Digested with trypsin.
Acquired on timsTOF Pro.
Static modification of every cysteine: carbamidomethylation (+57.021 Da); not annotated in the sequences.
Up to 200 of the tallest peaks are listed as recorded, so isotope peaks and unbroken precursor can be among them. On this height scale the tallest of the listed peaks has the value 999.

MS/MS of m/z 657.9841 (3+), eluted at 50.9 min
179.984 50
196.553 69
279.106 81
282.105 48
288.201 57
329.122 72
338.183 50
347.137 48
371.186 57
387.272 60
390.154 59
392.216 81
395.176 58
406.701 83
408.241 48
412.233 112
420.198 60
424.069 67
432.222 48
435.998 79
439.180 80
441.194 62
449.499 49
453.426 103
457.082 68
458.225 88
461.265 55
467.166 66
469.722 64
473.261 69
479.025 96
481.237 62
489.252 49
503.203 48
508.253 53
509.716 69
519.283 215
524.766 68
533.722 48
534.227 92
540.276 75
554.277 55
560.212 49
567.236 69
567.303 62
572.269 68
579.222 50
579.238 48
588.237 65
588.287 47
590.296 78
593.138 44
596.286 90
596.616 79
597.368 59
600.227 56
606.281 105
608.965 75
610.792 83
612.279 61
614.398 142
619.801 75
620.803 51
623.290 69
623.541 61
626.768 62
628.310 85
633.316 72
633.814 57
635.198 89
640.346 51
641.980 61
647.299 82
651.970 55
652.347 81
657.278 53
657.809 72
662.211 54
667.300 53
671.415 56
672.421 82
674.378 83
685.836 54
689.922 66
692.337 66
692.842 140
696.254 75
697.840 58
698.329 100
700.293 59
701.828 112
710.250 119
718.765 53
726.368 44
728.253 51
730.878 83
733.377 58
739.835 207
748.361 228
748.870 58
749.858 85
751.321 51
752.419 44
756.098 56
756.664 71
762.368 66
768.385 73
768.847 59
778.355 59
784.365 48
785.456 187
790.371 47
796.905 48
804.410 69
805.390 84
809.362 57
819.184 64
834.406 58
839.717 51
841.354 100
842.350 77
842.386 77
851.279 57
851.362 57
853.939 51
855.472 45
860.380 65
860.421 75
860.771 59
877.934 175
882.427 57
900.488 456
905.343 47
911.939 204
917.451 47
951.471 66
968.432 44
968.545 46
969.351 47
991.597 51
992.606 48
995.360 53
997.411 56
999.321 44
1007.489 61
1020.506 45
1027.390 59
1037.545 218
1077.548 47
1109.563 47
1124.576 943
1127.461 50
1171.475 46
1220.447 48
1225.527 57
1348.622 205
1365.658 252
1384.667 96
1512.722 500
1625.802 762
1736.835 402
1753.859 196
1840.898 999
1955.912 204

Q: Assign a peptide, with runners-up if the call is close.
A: MSQLEQMSHDNGNLVLR
Confidence in the match: almost certain, 99%

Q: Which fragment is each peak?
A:
288.201  y2
329.122  b3-H2O
347.137  b3
387.272  y3
458.225  int(SQLE)
519.283  y9(2+)
554.277  y10-NH3(2+)
597.368  y5-NH3
614.398  y5
619.801  y11-NH3(2+)
628.310  y11(2+)
651.970  precursor-H2O(3+)
671.415  y6
692.337  y12(2+)
700.293  b6-NH3
748.361  y13-NH3(2+)
785.456  y7
804.410  y14-H2O(2+)
900.488  y8
911.939  y16-H2O(2+)
1020.506  y9-NH3
1037.545  y9
1124.576  y10
1365.658  y12-H2O
1512.722  y13
1625.802  y14
1736.835  y15-NH3
1753.859  y15
1840.898  y16

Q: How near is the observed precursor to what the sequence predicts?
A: The theoretical value, m/z 657.9840, yields a relative error of +0.1 ppm.